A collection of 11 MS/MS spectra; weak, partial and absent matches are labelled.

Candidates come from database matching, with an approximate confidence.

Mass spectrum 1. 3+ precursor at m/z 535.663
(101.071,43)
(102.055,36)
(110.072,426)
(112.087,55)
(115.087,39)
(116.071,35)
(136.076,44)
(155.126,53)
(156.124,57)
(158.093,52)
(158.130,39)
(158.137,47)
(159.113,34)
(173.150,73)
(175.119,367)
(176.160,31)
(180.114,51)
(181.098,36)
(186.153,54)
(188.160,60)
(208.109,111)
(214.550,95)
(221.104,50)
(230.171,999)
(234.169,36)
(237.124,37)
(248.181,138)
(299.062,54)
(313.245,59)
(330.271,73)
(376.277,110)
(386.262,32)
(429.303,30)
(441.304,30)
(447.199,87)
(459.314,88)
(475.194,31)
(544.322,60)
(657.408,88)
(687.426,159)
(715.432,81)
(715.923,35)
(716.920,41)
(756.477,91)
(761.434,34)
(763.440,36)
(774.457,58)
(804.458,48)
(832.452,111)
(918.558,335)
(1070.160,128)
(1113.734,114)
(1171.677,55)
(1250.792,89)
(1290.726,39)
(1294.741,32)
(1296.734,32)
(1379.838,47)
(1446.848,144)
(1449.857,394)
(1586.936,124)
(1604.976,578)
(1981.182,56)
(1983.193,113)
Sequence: [+229.1629]-KTLDSVAK[+229.1629]ER [less likely] / K[+229.1629]TLDSVAK[+229.1629]ER [less likely]
Localization is not certain.
Marked peaks, assuming the first: 175.119 (y1); 918.558 (y6); 459.314 (b2); 687.426 (b4); 774.457 (b5); 158.093 (y1-NH3); 715.432 (y4-NH3); 441.304 (b2-H2O); 330.271 (a1); 1604.976 (prec); 102.055 (immonium E); 112.087 (immonium R-NH3); 230.171 (tag ion)

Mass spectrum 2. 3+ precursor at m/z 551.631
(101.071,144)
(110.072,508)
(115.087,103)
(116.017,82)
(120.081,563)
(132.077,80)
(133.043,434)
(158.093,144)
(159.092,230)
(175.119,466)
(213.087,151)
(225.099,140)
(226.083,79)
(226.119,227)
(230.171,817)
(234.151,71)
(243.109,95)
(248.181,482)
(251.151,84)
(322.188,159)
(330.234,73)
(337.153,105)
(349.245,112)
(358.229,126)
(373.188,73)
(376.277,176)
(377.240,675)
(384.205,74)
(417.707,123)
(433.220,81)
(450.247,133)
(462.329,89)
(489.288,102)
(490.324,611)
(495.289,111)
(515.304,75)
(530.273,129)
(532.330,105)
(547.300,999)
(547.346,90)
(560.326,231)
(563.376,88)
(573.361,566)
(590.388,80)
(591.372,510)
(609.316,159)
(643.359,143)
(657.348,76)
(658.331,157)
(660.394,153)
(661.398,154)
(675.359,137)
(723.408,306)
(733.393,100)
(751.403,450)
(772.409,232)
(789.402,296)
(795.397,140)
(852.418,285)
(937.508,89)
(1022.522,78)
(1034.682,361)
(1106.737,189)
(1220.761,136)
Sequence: [+229.1629]-FLTC[+57.0215]INQPQFR [almost certain]
Mods: a TMT 6/10/11-plex tag on the N-terminus and carbamidomethylation on C4
Backbone bonds with an ion: 10 of 10
Marked peaks: 175.119 (y1); 322.188 (y2); 450.247 (y3); 547.300 (y4); 675.359 (y5); 789.402 (y6); 377.240 (b1); 490.324 (b2); 591.372 (b3); 751.403 (b4); 158.093 (y1-NH3); 433.220 (y3-NH3); 530.273 (y4-NH3); 658.331 (y5-NH3); 573.361 (b3-H2O); 733.393 (b4-H2O); 349.245 (a1); 462.329 (a2); 563.376 (a3); 723.408 (a4); 226.119 (internal QP); 243.109 (internal NQ); 373.188 (internal PQF); 101.071 (immonium Q); 120.081 (immonium F); 133.043 (immonium C(cam)); 230.171 (tag ion)

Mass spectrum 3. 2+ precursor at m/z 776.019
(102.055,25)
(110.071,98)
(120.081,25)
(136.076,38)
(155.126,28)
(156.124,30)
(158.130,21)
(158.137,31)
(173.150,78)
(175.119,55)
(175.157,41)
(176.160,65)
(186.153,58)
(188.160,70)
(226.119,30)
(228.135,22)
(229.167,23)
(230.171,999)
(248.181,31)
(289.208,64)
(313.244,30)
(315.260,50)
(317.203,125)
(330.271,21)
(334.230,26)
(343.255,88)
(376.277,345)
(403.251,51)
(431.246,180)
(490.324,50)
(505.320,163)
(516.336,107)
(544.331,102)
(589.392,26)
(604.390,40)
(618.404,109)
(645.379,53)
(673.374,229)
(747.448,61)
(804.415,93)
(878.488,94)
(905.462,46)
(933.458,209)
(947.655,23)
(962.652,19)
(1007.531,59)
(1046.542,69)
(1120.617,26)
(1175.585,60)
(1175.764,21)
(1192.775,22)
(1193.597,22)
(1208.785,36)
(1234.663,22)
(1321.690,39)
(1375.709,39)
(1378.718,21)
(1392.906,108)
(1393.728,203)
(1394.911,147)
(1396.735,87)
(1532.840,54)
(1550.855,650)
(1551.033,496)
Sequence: [+229.1629]-LFVK[+229.1629]VEK[+229.1629] picked at isotope +1 [about even]
Marked peaks: 376.277 (y1); 505.320 (y2); 604.390 (y3); 343.255 (b1); 490.324 (b2); 589.392 (b3); 315.260 (a1); 102.055 (immonium E); 120.081 (immonium F); 230.171 (tag ion)

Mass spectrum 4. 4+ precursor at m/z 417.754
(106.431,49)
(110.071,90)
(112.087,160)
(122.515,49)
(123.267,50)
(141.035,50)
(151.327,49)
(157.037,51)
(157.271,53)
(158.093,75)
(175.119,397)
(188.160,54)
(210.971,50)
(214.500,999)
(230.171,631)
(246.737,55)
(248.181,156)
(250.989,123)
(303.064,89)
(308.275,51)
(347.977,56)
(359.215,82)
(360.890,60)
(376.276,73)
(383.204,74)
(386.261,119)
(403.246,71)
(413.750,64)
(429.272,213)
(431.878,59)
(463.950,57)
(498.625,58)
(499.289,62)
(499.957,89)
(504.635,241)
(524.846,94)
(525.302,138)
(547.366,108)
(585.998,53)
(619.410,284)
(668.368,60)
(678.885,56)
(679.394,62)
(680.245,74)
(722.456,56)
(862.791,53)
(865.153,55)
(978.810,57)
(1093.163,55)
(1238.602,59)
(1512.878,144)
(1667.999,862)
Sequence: RPEPK[+229.1629]PDK[+229.1629]SR [less likely]
Marked peaks: 175.119 (y1); 619.410 (y3); 429.272 (y7³⁺); 504.635 (y9³⁺); 383.204 (b3); 525.302 (b7²⁺); 158.093 (y1-NH3); 1667.999 (prec); 112.087 (immonium R-NH3); 230.171 (tag ion)

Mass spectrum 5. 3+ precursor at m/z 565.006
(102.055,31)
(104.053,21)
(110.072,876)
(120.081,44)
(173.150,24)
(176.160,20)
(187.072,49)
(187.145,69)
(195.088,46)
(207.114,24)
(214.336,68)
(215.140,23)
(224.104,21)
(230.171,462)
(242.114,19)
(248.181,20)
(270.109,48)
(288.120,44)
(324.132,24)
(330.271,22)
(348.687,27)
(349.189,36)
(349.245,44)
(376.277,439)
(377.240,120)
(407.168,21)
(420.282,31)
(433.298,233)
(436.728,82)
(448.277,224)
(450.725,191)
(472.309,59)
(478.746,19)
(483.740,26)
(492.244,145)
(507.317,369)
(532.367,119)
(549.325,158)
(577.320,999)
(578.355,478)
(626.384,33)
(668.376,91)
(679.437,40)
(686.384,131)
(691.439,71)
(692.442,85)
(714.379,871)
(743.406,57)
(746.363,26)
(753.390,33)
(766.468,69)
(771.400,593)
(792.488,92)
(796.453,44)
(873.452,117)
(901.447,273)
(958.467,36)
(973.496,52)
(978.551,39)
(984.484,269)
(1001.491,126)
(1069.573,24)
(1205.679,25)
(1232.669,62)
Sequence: [+229.1629]-KGGPGSTLSFVGK[+229.1629] [about even] / K[+229.1629]GGPGSTLSFVGK[+229.1629] [less likely]
Localization is not certain.
Marked peaks, assuming the first: 376.277 (y1); 433.298 (y2); 532.367 (y3); 679.437 (y4); 766.468 (y5); 668.376 (y12²⁺); 472.309 (b3); 626.384 (b5); 796.453 (b7-H2O); 330.271 (a1); 120.081 (immonium F); 230.171 (tag ion)

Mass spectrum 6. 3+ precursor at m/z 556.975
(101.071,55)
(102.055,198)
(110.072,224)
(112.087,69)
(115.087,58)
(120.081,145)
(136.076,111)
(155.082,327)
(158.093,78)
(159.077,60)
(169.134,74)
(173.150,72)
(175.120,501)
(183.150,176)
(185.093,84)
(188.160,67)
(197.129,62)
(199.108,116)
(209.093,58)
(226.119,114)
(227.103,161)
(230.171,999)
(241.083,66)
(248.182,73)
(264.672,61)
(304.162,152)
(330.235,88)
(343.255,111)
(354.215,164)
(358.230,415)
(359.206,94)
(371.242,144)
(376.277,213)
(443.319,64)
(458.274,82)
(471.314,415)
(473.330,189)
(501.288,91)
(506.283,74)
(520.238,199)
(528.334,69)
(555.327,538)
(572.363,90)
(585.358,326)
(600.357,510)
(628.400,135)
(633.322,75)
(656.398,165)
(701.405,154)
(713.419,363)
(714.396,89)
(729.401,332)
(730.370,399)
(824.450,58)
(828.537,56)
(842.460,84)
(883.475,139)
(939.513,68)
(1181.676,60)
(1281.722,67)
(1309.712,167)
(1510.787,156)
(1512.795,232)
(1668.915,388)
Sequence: [+229.1629]-QLEEPGAGTPSPVR picked at isotope +2 [almost certain]
Mods: a TMT 6/10/11-plex tag on the N-terminus
Backbone bonds with an ion: 9 of 13
Marked peaks: 175.120 (y1); 371.242 (y3); 458.274 (y4); 555.327 (y5); 358.230 (b1); 471.314 (b2); 600.357 (b3); 729.401 (b4); 883.475 (b6); 158.093 (y1-NH3); 354.215 (y3-NH3); 330.235 (a1); 443.319 (a2); 572.363 (a3); 701.405 (a4); 226.119 (internal PGA); 101.071 (immonium Q); 102.055 (immonium E); 112.087 (immonium R-NH3); 230.171 (tag ion)

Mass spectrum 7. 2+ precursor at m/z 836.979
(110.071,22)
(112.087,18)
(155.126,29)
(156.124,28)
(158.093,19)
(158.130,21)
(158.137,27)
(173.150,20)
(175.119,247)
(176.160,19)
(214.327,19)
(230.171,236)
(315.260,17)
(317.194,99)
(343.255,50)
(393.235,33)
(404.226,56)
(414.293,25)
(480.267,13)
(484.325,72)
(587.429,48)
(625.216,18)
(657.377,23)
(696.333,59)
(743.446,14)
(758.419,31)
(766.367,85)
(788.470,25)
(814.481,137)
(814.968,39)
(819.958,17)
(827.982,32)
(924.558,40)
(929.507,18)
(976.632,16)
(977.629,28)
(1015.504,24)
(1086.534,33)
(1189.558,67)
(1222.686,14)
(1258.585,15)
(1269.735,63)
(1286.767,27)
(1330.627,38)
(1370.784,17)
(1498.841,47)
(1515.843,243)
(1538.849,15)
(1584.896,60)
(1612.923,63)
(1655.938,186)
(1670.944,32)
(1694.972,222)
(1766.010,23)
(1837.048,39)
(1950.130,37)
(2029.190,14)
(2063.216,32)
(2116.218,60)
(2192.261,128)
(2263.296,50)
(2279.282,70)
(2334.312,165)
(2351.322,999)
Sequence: [+229.1629]-K[+229.1629]IFEYETQR picked at isotope +1 [about even]
Marked peaks: 175.119 (y1); 404.226 (y3); 696.333 (y5); 587.429 (b1); 976.632 (b4); 158.093 (y1-NH3); 112.087 (immonium R-NH3); 230.171 (tag ion); 977.629 (b4 M+1)

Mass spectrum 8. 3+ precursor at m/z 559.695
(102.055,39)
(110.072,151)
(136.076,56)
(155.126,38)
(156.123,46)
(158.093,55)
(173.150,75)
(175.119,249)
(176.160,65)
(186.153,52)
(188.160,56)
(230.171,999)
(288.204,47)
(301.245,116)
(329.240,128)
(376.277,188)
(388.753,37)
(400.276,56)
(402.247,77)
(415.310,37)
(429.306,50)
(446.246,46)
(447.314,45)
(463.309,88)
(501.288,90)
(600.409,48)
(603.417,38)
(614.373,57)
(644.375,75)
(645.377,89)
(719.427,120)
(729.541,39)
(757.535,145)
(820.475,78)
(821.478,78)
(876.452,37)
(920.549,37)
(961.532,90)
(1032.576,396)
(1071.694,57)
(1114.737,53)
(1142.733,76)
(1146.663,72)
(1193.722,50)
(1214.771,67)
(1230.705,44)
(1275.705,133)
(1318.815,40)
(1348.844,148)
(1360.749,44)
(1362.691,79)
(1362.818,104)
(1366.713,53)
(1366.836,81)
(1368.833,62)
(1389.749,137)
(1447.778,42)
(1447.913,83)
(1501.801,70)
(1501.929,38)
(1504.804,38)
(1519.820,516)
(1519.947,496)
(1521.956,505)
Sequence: [+229.1629]-VAK[+229.1629]VTGGAASK[+229.1629] picked at isotope +1 [almost certain]
Mods: a TMT 6/10/11-plex tag on the N-terminus, a TMT 6/10/11-plex tag on K3 and a TMT 6/10/11-plex tag on K11
Backbone bonds with an ion: 9 of 10
Marked peaks: 376.277 (y1); 463.309 (y2); 719.427 (y6); 820.475 (y7); 329.240 (b1); 400.276 (b2); 757.535 (b3); 1071.694 (b7); 1142.733 (b8); 645.377 (y5-NH3); 301.245 (a1); 729.541 (a3); 1114.737 (a8); 230.171 (tag ion); 821.478 (y7 M+1)

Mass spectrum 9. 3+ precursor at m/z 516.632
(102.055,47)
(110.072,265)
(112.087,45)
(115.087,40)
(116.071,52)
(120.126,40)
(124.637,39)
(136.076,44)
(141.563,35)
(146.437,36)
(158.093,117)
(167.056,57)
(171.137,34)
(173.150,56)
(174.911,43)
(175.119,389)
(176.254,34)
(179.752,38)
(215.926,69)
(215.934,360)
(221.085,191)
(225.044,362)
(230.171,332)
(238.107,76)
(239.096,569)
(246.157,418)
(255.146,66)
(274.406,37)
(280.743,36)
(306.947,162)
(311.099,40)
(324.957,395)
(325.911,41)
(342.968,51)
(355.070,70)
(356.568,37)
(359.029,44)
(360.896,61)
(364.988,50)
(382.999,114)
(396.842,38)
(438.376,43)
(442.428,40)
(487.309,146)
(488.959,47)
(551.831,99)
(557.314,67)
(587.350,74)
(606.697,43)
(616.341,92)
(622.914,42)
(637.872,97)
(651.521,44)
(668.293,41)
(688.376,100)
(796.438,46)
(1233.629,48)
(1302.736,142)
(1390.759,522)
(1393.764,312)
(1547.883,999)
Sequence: K[+229.1629]EK[+229.1629]EEAEAR [about even] / [+229.1629]-KEK[+229.1629]EEAEAR [less likely]
Localization is not certain.
Marked peaks, assuming the first: 175.119 (y1); 246.157 (y2); 487.309 (b2); 551.831 (b5²⁺); 587.350 (b6²⁺); 1302.736 (b7); 158.093 (y1-NH3); 1547.883 (prec); 102.055 (immonium E); 112.087 (immonium R-NH3); 230.171 (tag ion)

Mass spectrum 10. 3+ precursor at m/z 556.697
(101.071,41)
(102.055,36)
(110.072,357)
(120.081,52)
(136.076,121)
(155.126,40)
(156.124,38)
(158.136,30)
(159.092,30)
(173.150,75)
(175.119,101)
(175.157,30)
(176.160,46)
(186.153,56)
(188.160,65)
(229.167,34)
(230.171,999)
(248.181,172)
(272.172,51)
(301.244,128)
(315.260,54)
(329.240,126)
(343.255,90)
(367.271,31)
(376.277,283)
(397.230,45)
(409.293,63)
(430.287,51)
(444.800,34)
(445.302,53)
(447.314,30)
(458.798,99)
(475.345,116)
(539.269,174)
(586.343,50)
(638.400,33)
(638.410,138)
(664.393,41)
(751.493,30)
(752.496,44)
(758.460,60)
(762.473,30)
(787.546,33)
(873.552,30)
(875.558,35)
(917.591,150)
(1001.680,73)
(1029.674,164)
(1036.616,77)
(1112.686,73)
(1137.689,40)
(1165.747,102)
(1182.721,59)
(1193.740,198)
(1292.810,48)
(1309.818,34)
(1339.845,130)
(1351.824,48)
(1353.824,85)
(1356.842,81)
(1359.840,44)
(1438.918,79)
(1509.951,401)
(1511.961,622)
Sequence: [+229.1629]-VTK[+229.1629]ELYVK[+229.1629] picked at isotope +1 [almost certain]
Mods: a TMT 6/10/11-plex tag on the N-terminus, a TMT 6/10/11-plex tag on K3 and a TMT 6/10/11-plex tag on K8
Backbone bonds with an ion: 7 of 7
Marked peaks: 376.277 (y1); 475.345 (y2); 638.410 (y3); 751.493 (y4); 329.240 (b1); 430.287 (b2); 787.546 (b3); 458.798 (b4²⁺); 1029.674 (b5); 301.244 (a1); 1001.680 (a5); 102.055 (immonium E); 136.076 (immonium Y); 230.171 (tag ion); 752.496 (y4 M+1)

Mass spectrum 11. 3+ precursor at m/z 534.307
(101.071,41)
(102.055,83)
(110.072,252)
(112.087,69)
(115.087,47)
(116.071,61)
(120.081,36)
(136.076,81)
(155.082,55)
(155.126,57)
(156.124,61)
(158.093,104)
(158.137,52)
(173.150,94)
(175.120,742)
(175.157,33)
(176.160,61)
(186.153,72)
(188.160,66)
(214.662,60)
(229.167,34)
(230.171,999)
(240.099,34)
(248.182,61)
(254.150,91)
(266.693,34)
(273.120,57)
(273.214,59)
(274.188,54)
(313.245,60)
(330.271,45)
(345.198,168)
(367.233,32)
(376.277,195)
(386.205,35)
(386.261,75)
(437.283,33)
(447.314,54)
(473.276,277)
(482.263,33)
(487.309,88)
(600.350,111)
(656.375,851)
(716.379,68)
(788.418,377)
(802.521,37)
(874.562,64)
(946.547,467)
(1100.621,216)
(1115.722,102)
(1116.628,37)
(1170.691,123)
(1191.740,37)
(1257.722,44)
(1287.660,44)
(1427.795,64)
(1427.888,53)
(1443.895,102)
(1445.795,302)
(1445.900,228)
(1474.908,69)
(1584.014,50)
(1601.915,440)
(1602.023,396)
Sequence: [+229.1629]-N[+0.9840]QK[+229.1629]DPGVLDR [about even]
Marked peaks: 175.120 (y1); 656.375 (y6); 386.205 (y7²⁺); 345.198 (b1); 473.276 (b4²⁺); 158.093 (y1-NH3); 273.120 (y2-NH3); 802.521 (a3); 254.150 (internal PGV); 367.233 (internal PGVL); 482.263 (internal PGVLD); 101.071 (immonium Q); 112.087 (immonium R-NH3); 230.171 (tag ion)

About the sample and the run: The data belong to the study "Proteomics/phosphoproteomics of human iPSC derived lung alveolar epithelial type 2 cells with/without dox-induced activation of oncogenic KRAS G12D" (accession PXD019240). The sample was prepared from Homo sapiens. Digest: trypsin. Mass spectrometer: Q Exactive HF-X. The peak lists were processed by MaxQuant, which moves fragments of known charge to their 1+ m/z.